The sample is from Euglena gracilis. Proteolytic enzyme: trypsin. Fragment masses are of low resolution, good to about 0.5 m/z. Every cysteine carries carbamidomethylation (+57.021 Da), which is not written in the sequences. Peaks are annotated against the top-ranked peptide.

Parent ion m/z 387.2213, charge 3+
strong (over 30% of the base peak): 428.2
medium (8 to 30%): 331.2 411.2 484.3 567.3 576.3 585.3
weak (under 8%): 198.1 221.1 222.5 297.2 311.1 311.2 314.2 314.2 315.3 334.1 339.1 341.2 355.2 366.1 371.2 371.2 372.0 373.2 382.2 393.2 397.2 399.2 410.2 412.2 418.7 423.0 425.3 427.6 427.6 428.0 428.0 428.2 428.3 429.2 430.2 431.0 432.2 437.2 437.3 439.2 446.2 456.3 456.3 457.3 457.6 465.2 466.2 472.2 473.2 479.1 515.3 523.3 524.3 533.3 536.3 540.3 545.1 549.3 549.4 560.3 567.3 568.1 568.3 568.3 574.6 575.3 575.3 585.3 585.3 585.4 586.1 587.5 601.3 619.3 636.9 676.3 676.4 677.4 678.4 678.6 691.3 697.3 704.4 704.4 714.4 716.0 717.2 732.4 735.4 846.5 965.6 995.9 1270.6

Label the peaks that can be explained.
| m/z | ion |
|---|---|
| 331.2 | y3 |
| 428.2 | y4 |
| 575.3 | y5 |
| 676.4 | y6 |
| 846.5 | y8 |
| 371.2 | b3 |
| 484.3 | b4 |
| 585.3 | b5 |
| 732.4 | b6 |
| 410.2 | y4-H2O |
| 411.2 | y4-NH3 |
| 297.2 | b2-NH3 |
| 567.3 | b5-H2O |
| 714.4 | b6-H2O |
| 372.0 | b3 13C |
| 412.2 | y4-NH3 13C |
| 677.4 | y6 13C |

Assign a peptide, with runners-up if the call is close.
K[+114.0429]AGLTFPVGR (0.99)

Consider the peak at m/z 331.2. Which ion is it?
m/z 331.2 is due to y3, that is, the last 3 residues (VGR), charge 1+.

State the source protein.
Histone H2A (P40279), residues 35 to 44.

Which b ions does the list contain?
b3, b4, b5 and b6.

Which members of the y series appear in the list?
y3, y4, y5, y6 and y8.